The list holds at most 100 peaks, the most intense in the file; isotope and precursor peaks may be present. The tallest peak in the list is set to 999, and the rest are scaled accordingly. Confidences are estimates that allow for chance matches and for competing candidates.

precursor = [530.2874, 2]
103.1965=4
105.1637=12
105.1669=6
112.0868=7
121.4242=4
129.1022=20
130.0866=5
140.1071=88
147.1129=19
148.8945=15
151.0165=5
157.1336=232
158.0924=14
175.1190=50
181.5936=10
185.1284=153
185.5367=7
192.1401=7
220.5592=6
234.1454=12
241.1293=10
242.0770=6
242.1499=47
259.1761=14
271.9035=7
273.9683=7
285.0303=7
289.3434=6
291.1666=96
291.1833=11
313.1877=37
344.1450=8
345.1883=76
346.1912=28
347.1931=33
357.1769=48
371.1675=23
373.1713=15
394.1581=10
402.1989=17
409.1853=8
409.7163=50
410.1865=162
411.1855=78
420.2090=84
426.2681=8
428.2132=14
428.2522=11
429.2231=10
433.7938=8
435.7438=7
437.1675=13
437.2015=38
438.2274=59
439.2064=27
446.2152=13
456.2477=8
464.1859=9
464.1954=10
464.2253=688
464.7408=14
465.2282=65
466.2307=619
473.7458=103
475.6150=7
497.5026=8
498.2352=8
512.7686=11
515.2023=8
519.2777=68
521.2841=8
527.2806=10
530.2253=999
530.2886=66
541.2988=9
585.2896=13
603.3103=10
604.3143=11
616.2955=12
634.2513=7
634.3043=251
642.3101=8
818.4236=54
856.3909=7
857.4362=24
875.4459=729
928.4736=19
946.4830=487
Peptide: IAGK(+56.03)DVEGSK 0.90
Molecular formula: C45H78N12O17
Precursor mass error: -0.5 ppm
Intensity explained: 45%
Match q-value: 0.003
From protein: Small ribosomal subunit protein uS13 (rps13p, A0A060HPB0)
Observed mass: 1058.560 Da
Ions assigned: [(129.1022, "y1-H2O"), (130.0866, "y1-NH3"), (147.1129, "y1"), (157.1336, "a2"), (185.1284, "b2"), (234.1454, "y2"), (242.1499, "b3"), (291.1666, "y3"), (313.1877, "internal-AGK(+56.03)"), (344.1450, "internal-DVE"), (357.1769, "internal-GK(+56.03)D"), (373.1713, "internal-VEGS"), (402.1989, "y4-H2O"), (409.7163, "y7++"), (420.2090, "y4"), (426.2681, "b4"), (428.2132, "internal-AGK(+56.03)D"), (429.2231, "y8-H2O++"), (438.2274, "y8++"), (456.2477, "internal-GK(+56.03)DV"), (464.7408, "y9-H2O++"), (473.7458, "y9++"), (519.2777, "y5"), (521.2841, "p-H2O++"), (530.2886, "p++"), (541.2988, "b5"), (616.2955, "y6-H2O"), (634.3043, "y6"), (818.4236, "y7"), (857.4362, "y8-H2O"), (875.4459, "y8"), (928.4736, "y9-H2O"), (946.4830, "y9")]

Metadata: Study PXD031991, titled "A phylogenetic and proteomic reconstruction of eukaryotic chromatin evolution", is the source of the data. Experimental condition: organism: Acanthamoeba castellanii; extract: acid-extracted histones. Proteins were proteolysed with trypsin. Measured on Orbitrap Fusion Lumos (HCD).